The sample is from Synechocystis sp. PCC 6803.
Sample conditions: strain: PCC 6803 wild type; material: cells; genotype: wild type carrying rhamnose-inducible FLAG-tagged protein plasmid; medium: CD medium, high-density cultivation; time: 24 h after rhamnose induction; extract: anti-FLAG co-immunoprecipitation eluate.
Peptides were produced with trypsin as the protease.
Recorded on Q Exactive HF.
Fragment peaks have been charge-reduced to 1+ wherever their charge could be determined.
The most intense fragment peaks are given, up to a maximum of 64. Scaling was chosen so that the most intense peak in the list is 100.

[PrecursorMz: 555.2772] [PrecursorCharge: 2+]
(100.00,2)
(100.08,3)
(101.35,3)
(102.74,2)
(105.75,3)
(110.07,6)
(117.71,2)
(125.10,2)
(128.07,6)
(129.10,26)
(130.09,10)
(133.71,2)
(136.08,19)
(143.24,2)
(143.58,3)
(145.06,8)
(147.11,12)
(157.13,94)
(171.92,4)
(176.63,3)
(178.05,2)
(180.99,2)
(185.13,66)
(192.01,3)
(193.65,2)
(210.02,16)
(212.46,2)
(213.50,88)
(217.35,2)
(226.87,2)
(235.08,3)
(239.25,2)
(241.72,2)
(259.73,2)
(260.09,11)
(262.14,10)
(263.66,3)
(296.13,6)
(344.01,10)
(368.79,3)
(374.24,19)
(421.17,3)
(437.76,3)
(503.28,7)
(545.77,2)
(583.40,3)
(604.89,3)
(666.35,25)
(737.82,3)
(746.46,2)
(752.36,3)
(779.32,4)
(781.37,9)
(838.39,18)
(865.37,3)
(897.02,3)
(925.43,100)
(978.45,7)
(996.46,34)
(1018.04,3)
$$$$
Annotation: y9 925.43; a2 157.13; b2 185.13; y10 996.46; y1-H2O 129.10; y6 666.35; imm(Y) 136.08; y4 374.24; y8 838.39; y1 147.11; int(SGD) 260.09; y1-NH3 130.09; y7 781.37; int(SG) 145.06; y10-H2O 978.45; y5 503.28; int(YEGA) 421.17
ID: LASGDYEGAVK
Match probability: 99%
Modifications: none
Molecular formula: C48H76N12O18
Precursor mass error: -0.2 ppm
Backbone bonds with an ion: 8 of 10
Protein: Ssl1046 protein (ssl1046, P74772)
Protein positions: 39-49